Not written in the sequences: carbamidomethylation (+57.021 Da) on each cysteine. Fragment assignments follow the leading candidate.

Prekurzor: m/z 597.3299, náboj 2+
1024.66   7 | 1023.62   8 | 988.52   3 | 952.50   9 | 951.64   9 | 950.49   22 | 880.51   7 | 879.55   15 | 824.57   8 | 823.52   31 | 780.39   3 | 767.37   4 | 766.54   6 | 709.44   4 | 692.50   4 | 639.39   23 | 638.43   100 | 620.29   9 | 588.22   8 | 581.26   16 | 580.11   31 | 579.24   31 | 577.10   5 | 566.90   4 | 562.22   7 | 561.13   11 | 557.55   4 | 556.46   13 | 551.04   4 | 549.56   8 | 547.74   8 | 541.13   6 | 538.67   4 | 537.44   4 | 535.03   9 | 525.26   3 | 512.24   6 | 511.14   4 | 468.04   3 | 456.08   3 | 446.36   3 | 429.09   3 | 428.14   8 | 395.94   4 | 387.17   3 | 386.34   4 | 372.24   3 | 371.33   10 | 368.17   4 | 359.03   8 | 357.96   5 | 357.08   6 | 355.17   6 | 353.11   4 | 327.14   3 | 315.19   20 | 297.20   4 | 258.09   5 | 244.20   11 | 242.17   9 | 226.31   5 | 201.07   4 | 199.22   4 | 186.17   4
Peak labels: b3 = 242.17 | y2 = 244.20 | y3-18 = 297.20 | y3 = 315.19 | b4 = 371.33 | b4 isotope = 372.24 | b5 = 428.14 | b5 isotope = 429.09 | b6 = 556.46 | b6 isotope = 557.55 | precursor-18^2 = 588.22 | y6-18 = 620.29 | y6 = 638.43 | y6 isotope = 639.39 | y7 = 766.54 | y7 isotope = 767.37 | y8 = 823.52 | y8 isotope = 824.57 | b9 = 879.55 | b9 isotope = 880.51 | b10 = 950.49 | b10 isotope = 951.64 | y9 = 952.50 | y10 = 1023.62
Possible identities:
#1 AVAEGKPPEAPK	almost certain
Chemical formula: C53H88N14O17
Calculated mass: 1192.6452 Da
Cleavages seen: 7 of 11
Protein match: Methionine--tRNA ligase, cytoplasmic (MARS1, P56192)
Position in protein: 884-895
Species: Homo sapiens
Precursor neutral mass: 1192.645 Da
Specificity: one end was not made by the enzyme
Order not shown by the fragments: A1-V2, P7-E9, P11-K12

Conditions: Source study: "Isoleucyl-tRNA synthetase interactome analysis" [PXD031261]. Sample organism: Homo sapiens. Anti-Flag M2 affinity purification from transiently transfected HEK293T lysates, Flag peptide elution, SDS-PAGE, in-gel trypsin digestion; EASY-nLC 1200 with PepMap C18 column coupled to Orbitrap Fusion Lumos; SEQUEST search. Conditions of this sample: strain: HEK293T; material: cells; extract: anti-Flag affinity purification eluate, in-gel tryptic digest. The proteins underwent trypsin digestion. How were the spectra acquired? On Orbitrap Fusion Lumos, using CID. Fragment masses are of low resolution, good to about 0.5 m/z.